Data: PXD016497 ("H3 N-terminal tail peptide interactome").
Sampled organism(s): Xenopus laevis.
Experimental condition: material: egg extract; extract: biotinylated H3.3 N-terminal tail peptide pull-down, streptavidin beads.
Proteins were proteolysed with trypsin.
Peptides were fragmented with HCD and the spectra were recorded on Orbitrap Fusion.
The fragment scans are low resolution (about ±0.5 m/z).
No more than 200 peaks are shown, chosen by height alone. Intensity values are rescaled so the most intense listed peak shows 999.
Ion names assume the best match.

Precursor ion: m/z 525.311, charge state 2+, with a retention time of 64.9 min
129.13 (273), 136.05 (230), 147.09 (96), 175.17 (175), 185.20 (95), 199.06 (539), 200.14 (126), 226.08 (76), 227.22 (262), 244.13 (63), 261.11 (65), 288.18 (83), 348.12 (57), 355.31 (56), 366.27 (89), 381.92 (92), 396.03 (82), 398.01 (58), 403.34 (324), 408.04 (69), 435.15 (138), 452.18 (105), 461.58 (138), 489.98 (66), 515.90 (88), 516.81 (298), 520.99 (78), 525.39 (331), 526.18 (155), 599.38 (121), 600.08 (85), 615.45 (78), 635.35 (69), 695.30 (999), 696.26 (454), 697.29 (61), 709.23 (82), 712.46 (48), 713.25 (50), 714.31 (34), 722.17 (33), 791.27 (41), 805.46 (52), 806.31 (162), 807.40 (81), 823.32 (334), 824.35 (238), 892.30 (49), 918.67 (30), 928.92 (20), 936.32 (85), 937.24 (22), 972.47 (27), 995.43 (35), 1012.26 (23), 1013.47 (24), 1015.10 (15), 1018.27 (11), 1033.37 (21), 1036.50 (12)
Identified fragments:
* 136.05 = imm(Y)
* 175.17 = y1
* 199.06 = a2
* 227.22 = b2
* 288.18 = y2
* 348.12 = y5^2
* 435.15 = y3
* 452.18 = b4
* 695.30 = y5
* 696.26 = y5 M+1
* 806.31 = y6-17
* 807.40 = y6-17 M+1
* 823.32 = y6
* 936.32 = y7
* 937.24 = y7 M+1
Proposed peptides:
  IIQPYFLR, firm
Mods: none
Formula: C52H80N12O11
Monoisotopic mass: 1048.6070 Da
Intensity explained: 48%
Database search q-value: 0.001
Protein: DNA excision repair protein ERCC-6-like (ercc6l.L, A0A1L8F6K3)
Location: 331-338
Organism: Xenopus laevis
Stretches of unproven order: none